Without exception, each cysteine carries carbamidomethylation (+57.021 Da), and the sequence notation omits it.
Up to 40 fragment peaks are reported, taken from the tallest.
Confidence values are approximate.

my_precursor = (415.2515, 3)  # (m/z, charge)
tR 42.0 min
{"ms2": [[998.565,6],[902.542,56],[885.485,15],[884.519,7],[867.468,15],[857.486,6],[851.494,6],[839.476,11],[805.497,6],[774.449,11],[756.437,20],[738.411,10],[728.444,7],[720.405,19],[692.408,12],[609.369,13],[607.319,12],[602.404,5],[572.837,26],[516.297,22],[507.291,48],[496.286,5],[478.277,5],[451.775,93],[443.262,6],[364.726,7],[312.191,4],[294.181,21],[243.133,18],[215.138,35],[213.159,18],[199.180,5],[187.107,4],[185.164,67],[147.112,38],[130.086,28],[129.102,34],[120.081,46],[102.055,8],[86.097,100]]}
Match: VLEPLRELFK - 99%
PTMs: none
Molecular formula: C59H98N14O15
Monoisotopic mass: 1242.7336 Da
Precursor error: -0.8 ppm
Intensity explained: 82%
Organism: Toxoplasma gondii
Observed mass: 1242.733 Da
Residues the ladder does not order: R6-L8
Fragment ions:
* 147.112 = y(1)
* 294.181 = y(2)
* 692.408 = y(5)
* 805.497 = y(6)
* 902.542 = y(7)
* 451.775 = y(7)(2+)
* 516.297 = y(8)(2+)
* 572.837 = y(9)(2+)
* 213.159 = b(2)
* 129.102 = y(1)-H2O
* 130.086 = y(1)-NH3
* 443.262 = y(7)-NH3(2+)
* 507.291 = y(8)-H2O(2+)
* 185.164 = a(2)
* 215.138 = LE-CO internal
* 243.133 = LE internal
* 496.286 = EPLR internal
* 609.369 = PLREL internal
* 756.437 = PLRELF internal
* 86.097 = imm L/I
* 102.055 = imm E
* 120.081 = imm F

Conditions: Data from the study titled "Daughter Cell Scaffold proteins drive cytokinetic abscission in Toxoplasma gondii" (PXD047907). organism=Toxoplasma gondii GT1. The study characterises Daughter Cell Scaffold proteins (DCS1, DCS2, PP2A-B2/DCS3) needed for cytokinetic abscission in Toxoplasma gondii tachyzoites. HA-tagged auxin-degradable strains and the parental Tir1 strain were used in anti-HA co-immunoprecipitations, with input and bound fractions analysed by mass spectrometry to find interacting partners. Experimental condition: material: tachyzoites. Protease for the digest: trypsin. Instrument = Q Exactive.